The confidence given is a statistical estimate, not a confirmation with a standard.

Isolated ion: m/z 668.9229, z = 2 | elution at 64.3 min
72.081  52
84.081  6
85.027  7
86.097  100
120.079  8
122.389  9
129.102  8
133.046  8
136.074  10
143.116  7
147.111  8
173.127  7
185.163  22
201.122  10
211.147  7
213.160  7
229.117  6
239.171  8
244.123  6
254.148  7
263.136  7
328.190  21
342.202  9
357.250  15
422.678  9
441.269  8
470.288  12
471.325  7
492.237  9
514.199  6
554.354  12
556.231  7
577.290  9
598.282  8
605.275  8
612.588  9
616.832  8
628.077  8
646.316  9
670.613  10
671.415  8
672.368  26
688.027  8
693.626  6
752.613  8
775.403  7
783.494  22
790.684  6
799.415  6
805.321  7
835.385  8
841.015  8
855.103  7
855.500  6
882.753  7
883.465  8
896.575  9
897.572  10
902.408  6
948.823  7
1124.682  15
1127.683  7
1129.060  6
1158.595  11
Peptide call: VLDLLLAELPLK
Confidence: firm
Not ruled out: none in contention
Modifications: none | Formula: C64H113N13O17 | Precursor mass error: -4.9 ppm | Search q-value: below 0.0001 | Source protein: Ribosomal RNA small subunit methyltransferase I (rsmI, Q88N86) | Position in protein: 255-266 | Organism: Pseudomonas putida | Neutral mass: 1335.831 Da | Order not shown by the fragments: V1-L2, L6-L9, P10-L11
Ion assignments: y1 147.111, y3 357.250, y7 783.494, y8 896.575, y10 1124.682, b2 213.160, b3 328.190, b4 441.269, b5 554.354, y1-H2O 129.102, a2 185.163, internal LD-CO 201.122, internal LD 229.117, internal LDL 342.202, imm V 72.081, imm K-NH3 84.081, imm L/I 86.097, y8+i 897.572

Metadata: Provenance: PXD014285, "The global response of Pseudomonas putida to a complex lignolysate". The origin of the sample is Pseudomonas putida KT2440. Digestion: trypsin. Run on 6550 iFunnel Q-TOF LC/MS.